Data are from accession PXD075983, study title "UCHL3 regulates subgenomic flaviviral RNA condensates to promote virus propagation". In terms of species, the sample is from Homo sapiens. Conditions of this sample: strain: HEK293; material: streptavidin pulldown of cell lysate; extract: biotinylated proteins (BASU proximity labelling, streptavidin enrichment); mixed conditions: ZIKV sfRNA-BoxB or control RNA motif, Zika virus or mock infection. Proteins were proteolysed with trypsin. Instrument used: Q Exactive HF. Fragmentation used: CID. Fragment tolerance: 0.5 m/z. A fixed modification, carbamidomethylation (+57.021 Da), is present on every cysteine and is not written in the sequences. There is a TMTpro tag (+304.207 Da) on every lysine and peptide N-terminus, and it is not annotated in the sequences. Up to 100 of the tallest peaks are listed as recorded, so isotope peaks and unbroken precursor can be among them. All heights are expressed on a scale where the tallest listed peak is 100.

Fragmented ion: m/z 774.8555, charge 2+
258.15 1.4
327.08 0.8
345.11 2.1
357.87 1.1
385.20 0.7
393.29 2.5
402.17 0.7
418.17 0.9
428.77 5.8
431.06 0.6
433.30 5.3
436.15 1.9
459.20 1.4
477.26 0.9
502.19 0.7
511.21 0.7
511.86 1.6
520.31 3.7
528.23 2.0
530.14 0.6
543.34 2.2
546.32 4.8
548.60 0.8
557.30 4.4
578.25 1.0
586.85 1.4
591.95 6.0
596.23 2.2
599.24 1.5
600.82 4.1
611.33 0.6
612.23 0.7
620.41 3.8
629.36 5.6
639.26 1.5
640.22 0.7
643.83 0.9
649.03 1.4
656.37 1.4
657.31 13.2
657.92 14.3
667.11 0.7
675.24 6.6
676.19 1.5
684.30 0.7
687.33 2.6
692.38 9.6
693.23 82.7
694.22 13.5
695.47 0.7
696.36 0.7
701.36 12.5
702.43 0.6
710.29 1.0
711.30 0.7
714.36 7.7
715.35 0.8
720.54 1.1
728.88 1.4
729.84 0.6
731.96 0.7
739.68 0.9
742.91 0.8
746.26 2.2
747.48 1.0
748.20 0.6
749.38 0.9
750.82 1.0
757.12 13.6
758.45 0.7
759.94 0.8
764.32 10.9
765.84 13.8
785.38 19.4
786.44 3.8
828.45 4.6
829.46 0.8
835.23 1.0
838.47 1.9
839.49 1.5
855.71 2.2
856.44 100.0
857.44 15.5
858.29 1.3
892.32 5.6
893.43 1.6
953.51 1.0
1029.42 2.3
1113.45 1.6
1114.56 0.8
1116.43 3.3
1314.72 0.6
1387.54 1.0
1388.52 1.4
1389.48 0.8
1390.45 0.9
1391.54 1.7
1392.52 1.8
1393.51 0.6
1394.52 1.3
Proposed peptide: QSHGAAPCSGGSQ(+0.98)
Conf.: 0.98
Modifications: deamidation on Q13
Theoretical neutral mass: 1547.6959 Da
Explained intensity: 78%
Backbone bonds with an ion: 11 of 12
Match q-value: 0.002
Measured neutral mass: 1547.696 Da
Ion assignments:
428.77 b6++
433.30 b1
520.31 b2
557.30 b8++
596.23 y6
600.82 b9++
629.36 a3
657.31 b3
657.92 b11++
675.24 y7-H2O
692.38 b12-H2O++
693.23 y7
694.22 y7 isotope
701.36 b12++
714.36 b4
715.35 b4 isotope
746.26 y8-H2O
764.32 y8
765.84 prec-H2O++
785.38 b5
786.44 b5 isotope
828.45 a6
856.44 b6
857.44 b6 isotope
892.32 y10
893.43 y10 isotope
1029.42 y11
1116.43 y12